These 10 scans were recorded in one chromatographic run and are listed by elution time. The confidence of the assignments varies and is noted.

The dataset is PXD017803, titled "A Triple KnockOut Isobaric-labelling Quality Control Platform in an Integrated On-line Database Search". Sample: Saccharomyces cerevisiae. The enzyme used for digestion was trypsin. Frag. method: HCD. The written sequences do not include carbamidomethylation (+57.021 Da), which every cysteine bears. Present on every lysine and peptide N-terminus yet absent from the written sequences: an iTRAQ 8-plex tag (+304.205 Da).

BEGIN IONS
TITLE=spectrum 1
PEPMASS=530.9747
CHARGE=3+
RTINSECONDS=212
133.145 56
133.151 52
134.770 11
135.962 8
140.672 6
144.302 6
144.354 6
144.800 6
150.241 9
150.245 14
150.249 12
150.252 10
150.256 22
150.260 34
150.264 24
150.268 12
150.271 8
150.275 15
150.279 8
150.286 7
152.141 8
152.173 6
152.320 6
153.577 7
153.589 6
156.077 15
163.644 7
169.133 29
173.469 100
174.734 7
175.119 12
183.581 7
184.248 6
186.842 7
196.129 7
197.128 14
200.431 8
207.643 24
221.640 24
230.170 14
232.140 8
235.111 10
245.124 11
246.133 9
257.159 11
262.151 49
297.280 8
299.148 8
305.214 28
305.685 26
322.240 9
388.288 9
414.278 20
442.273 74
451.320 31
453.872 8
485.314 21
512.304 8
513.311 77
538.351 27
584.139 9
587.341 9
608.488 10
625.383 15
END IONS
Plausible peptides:
#1 HAPVEQSSK: moderate, 80%
#2 another sequence or form: very low, 20%
Matched peaks:
mz,ion
513.311,b2
442.273,b1
451.320,y1
305.214,tag ion
538.351,y2
305.685,b3²⁺
221.640,b1²⁺
485.314,a2
414.278,a1
625.383,y3
257.159,b2²⁺

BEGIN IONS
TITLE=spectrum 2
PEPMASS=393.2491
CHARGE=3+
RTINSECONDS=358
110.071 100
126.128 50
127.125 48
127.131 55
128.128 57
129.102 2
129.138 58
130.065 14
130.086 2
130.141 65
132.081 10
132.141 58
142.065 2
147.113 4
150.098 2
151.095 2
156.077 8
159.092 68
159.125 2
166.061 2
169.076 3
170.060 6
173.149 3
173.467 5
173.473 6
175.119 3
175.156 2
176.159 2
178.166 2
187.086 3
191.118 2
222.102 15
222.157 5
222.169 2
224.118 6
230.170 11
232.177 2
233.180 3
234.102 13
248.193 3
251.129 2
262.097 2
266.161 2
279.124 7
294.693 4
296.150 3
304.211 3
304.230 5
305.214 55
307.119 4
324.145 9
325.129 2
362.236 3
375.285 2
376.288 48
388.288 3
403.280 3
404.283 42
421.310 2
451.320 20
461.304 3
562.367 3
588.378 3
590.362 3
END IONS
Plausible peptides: unassigned

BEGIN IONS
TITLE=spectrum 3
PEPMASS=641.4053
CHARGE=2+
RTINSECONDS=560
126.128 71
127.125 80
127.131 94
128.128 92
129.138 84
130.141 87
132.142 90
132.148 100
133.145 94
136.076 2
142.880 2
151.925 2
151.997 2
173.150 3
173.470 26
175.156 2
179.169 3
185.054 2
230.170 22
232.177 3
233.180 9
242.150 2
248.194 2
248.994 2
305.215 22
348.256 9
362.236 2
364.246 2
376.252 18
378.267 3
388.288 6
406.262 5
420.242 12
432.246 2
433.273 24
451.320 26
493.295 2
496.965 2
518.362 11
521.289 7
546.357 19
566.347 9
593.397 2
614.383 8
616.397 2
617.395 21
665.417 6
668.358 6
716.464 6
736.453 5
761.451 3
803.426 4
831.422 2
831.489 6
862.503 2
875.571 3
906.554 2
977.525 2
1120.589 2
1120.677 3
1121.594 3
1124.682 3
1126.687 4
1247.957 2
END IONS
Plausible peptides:
#1 AGIAVDK: high, 90%
Theoretical neutral mass: 1280.7914 Da | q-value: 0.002
Matched peaks:
mz,ion
451.320,y1
433.273,b2
305.215,tag ion
617.395,b4
546.357,b3
376.252,b1
518.362,a3
566.347,y2
348.256,a1
831.489,b6
665.417,y3
716.464,b5
736.453,y4
906.554,y6

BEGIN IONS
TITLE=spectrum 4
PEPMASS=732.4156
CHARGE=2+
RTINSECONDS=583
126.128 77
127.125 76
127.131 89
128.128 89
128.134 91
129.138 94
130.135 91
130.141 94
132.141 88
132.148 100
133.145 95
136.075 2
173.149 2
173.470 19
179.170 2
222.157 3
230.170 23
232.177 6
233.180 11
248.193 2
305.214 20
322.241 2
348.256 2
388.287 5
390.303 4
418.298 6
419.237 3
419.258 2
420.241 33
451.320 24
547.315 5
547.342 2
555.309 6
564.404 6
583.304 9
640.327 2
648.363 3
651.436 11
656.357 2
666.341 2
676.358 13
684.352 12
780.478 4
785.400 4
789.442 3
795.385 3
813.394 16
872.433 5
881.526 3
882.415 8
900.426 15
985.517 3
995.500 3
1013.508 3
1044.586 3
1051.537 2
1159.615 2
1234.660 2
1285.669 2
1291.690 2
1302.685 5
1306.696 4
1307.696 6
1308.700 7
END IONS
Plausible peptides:
#1 DYTESLK: high, 90%
Theoretical neutral mass: 1462.8129 Da | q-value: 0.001 | From protein: Aldehyde dehydrogenase 5, mitochondrial (ALD5, P40047) | Location: 344-350
Matched peaks:
mz,ion
420.241,b1
451.320,y1
305.214,tag ion
813.394,b4
900.426,b5
684.352,b3
651.436,y3
583.304,b2
882.415,b5-H2O
555.309,a2
564.404,y2
872.433,a5
785.400,a4
780.478,y4
1013.508,b6
881.526,y5
795.385,b4-H2O
1044.586,y6
985.517,a6
995.500,b6-H2O
656.357,a3
136.075,imm(Y)
666.341,b3-H2O

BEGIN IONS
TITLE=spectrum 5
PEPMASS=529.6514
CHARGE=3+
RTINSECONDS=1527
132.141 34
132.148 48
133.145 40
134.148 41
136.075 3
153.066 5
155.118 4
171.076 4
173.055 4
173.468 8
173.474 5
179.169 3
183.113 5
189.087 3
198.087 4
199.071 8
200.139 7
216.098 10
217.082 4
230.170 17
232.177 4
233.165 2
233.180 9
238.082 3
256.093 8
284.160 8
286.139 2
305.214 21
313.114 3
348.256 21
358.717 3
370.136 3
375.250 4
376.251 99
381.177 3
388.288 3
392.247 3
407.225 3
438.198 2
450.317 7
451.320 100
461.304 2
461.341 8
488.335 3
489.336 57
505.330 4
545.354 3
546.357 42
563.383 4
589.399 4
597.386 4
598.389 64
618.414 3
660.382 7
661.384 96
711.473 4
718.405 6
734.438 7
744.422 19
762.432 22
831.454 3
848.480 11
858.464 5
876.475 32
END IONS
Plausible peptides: unassigned

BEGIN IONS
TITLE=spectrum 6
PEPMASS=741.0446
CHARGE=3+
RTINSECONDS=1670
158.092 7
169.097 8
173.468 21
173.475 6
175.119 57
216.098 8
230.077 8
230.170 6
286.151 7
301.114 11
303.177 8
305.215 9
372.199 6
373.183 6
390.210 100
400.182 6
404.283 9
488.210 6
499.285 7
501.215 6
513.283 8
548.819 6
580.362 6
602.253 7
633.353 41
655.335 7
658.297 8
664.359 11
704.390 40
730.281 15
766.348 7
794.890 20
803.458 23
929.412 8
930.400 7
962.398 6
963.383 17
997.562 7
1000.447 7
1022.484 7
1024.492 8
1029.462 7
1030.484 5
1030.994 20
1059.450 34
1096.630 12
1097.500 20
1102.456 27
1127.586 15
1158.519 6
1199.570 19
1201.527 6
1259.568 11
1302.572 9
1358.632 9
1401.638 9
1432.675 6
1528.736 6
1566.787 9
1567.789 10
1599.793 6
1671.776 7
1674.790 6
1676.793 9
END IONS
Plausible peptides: no reliable match

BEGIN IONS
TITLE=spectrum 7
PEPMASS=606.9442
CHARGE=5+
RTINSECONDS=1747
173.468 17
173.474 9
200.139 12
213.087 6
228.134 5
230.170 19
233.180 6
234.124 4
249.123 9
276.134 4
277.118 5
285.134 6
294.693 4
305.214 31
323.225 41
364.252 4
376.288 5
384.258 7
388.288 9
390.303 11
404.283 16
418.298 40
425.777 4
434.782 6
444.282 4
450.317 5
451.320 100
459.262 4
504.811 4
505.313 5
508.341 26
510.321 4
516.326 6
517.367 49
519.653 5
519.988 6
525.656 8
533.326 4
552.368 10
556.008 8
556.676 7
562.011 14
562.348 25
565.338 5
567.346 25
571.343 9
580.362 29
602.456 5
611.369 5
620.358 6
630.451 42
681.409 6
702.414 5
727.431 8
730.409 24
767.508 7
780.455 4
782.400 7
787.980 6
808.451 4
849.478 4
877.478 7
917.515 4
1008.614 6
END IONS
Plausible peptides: unidentified

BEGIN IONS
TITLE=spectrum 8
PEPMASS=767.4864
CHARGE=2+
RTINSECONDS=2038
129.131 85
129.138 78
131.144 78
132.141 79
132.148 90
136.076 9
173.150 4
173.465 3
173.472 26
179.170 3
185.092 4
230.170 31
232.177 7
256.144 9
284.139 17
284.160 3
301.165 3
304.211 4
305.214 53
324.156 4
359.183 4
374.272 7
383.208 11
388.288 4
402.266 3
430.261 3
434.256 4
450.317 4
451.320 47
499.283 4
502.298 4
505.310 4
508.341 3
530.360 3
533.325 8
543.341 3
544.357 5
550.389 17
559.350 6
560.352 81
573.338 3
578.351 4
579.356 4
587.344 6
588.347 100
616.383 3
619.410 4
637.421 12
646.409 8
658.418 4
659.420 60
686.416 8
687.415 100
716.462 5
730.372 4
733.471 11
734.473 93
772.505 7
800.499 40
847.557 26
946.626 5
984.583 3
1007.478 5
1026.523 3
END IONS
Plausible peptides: not identified

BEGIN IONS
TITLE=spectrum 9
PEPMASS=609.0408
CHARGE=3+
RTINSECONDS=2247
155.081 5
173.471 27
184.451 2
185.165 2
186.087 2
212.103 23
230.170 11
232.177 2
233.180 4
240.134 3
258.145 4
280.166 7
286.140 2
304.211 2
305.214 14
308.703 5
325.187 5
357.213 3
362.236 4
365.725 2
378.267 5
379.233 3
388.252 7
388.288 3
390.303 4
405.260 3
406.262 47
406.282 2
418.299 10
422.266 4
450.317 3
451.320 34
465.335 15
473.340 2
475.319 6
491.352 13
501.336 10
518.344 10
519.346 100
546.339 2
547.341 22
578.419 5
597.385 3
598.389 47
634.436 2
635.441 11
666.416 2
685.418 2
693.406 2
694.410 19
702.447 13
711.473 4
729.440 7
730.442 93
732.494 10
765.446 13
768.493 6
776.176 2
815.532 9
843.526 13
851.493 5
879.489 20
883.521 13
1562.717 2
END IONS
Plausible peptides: none found

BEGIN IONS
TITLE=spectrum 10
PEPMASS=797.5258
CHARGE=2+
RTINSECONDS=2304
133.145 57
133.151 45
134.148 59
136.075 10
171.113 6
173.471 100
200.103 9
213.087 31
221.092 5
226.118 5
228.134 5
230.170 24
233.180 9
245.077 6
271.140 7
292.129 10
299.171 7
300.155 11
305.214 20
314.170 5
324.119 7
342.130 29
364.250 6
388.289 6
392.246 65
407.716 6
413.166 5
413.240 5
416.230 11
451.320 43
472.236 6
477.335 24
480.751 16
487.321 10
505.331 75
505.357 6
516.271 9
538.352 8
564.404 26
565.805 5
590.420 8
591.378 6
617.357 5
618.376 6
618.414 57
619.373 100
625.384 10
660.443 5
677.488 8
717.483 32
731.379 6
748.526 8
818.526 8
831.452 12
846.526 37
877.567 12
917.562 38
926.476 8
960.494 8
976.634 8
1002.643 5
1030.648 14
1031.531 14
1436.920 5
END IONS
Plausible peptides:
#1 VTDLLLALK: low, 55%
#2 VTLDLLALK: very low, 10%
#3 VTDLLALLK: very low, 10%
#4 another sequence or form: very low, 25%
Matched peaks for the first candidate:
mz,ion
505.331,b2
618.414,y3-NH3
451.320,y1
846.526,b5
564.404,y2
477.335,a2
305.214,tag ion
1030.648,b7
487.321,b2-H2O
748.526,y4
818.526,a5
1002.643,a7